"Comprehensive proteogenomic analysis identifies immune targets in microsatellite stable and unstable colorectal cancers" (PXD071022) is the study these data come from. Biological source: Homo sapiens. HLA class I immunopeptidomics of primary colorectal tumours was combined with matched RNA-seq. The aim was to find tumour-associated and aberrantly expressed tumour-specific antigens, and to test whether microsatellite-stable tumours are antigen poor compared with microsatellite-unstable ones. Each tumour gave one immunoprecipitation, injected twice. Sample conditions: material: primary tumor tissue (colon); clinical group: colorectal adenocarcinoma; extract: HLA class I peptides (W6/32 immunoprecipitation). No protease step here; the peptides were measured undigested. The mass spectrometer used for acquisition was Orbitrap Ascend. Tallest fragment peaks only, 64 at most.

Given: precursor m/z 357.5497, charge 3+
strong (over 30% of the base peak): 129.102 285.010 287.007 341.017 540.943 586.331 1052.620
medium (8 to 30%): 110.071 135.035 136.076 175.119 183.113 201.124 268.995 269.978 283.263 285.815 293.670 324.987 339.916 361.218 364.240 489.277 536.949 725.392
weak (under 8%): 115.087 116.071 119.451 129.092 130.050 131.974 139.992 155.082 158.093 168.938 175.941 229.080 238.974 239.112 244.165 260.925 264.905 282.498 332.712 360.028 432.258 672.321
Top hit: KEVKPGEKR, 90%
Elemental formula: C46H83N15O14 | Share of listed intensity explained: 14% | Backbone bonds with an ion: 4 of 8 | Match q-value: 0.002 | Protein: Coiled-coil domain-containing protein 178 (CCDC178, Q5BJE1) | Precursor neutral mass: 1069.627 Da | Order taken from the database: K1-K4, E7-K8
Peak labels: y1-NH3 at 158.093, y1 at 175.119, y5 2+ at 293.670, y3 at 432.258, y4 at 489.277, y5 at 586.331